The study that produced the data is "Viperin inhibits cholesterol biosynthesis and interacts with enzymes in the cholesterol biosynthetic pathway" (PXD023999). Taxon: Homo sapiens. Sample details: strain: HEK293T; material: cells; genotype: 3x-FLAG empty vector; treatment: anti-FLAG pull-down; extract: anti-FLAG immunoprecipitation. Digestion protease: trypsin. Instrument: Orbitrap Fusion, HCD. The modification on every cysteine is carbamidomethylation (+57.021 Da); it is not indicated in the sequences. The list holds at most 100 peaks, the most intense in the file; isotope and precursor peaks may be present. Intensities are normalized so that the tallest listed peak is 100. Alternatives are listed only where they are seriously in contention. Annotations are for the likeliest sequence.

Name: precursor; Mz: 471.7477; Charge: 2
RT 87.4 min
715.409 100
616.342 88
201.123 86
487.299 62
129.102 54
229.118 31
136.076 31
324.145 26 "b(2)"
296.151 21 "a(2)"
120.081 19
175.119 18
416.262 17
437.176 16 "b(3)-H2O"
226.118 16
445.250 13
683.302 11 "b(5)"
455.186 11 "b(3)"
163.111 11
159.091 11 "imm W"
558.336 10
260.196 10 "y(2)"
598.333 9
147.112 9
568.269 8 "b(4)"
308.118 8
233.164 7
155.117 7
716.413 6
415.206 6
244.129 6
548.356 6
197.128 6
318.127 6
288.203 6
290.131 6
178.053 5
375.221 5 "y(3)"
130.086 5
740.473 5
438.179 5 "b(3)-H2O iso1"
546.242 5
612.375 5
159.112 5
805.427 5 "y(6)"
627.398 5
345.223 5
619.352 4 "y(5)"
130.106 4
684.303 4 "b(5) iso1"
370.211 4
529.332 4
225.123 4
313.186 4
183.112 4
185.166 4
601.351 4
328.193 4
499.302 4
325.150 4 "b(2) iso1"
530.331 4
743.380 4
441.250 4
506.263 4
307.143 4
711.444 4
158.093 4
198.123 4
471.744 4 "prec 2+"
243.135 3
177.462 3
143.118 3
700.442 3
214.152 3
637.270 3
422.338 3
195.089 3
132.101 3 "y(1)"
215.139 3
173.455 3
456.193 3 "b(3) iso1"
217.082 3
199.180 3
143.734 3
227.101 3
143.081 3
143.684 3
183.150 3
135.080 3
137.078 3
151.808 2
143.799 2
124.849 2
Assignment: HWMLDKL - favoured, 80%
Neutral mass: 941.481 Da